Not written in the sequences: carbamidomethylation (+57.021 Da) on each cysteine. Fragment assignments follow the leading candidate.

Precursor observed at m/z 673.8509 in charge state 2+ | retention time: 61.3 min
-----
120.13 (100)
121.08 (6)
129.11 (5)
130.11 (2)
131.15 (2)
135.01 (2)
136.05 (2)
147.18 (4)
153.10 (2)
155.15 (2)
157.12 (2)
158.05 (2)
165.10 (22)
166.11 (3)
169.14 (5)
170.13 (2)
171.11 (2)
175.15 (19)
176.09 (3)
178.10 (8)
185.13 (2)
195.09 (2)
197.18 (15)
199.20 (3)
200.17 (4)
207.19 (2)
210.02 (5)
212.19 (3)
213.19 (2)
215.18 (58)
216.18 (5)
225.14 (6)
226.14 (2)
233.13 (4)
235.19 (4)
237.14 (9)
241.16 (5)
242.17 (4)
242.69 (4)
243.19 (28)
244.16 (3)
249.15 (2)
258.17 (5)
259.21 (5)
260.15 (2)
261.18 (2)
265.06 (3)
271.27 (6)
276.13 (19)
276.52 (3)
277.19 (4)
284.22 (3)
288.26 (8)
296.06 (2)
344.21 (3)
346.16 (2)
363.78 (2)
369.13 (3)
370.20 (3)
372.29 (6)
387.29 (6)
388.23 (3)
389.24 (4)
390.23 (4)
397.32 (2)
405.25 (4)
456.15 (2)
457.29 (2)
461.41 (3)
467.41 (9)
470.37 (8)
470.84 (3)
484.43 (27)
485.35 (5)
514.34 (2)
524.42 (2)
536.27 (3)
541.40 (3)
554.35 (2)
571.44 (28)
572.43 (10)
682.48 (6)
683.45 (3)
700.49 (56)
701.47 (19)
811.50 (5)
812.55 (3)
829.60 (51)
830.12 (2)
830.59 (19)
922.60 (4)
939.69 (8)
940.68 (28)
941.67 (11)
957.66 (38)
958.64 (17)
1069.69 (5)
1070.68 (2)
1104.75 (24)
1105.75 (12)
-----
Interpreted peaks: imm. F at 120.13; a(2) at 215.18; y(6) at 700.49; y(7) at 829.60; y(8) at 957.66; y(5) at 571.44; b(2) at 243.19; y(4) at 484.43; y(9) at 1104.75; y(1) at 175.15; y(6) 13C at 701.47; y(8) 13C at 958.64; y(9) 13C at 1105.75; y(5) 13C at 572.43; y(4)-NH3 at 467.41; y(8)-H2O++ at 470.37; y(2) at 288.26; b(2)-H2O at 225.14; b(3)-H2O at 372.29; y(6)-H2O at 682.48; y(3) at 387.29; y(2)-NH3 at 271.27; y(4) 13C at 485.35; y(7)-H2O at 811.50
ID: ELFQEESPVIR
Certainty: almost certain
Not ruled out: nothing close
Mods: none
Elemental formula: C60H95N15O20
Theoretical neutral mass: 1345.6878 Da
Bonds covered: 9 of 10
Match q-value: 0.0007
Precursor neutral mass: 1345.687 Da

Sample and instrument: Protease for the digest: trypsin. Fragmentation | HCD. Fragments were measured at unit resolution, so match them within 0.5 m/z.